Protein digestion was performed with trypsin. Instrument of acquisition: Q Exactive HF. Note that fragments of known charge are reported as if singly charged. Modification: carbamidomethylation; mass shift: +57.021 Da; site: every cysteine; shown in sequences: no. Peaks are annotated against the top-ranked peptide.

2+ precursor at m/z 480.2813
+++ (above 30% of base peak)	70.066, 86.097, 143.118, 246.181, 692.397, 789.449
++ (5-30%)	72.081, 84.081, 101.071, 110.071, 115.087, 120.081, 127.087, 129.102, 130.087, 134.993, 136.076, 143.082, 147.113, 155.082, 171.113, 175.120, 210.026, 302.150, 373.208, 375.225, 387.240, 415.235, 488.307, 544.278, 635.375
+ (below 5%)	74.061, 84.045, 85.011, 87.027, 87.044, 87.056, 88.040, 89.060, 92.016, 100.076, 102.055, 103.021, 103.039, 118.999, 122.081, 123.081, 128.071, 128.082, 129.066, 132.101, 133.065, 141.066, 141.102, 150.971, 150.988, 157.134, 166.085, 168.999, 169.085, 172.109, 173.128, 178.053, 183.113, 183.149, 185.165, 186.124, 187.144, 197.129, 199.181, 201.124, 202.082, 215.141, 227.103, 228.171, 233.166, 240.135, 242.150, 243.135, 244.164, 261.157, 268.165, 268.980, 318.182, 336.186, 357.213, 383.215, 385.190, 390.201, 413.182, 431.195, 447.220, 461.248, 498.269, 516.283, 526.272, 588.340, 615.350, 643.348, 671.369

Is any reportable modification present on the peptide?
No modifications to list.

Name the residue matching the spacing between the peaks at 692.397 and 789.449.
That is a gap of 97.052, so it matches proline (P) (residue mass 97.053).

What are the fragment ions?
147.113 (y1); 246.181 (y2); 375.225 (y3); 488.307 (y4); 635.375 (y5); 692.397 (y6); 789.449 (y7); 171.113 (b2); 268.165 (b3); 129.102 (y1-H2O); 130.087 (y1-NH3); 228.171 (y2-H2O); 357.213 (y3-H2O); 143.118 (a2); 127.087 (PG-CO internal); 155.082 (PG internal); 215.141 (IE-CO internal); 233.166 (FI-CO internal); 243.135 (IE internal); 261.157 (FI internal); 302.150 (PGF internal); 318.182 (GFI internal); 390.201 (FIE internal); 415.235 (LPGF internal); 447.220 (GFIE internal); 544.278 (PGFIE internal); 643.348 (PGFIEV internal); 70.066 (imm P); 72.081 (imm V); 84.045 (imm E-H2O); 84.081 (imm K-NH3); 86.097 (imm L/I); 102.055 (imm E); 120.081 (imm F)

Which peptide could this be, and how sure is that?
GLPGFIEVK
Probability: 99%

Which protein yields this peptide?
S-adenosyl-L-methionine-dependent tRNA 4-demethylwyosine synthase (TYW1, Q08960, Saccharomyces cerevisiae), residues 660 to 668.

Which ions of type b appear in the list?
b2 and b3.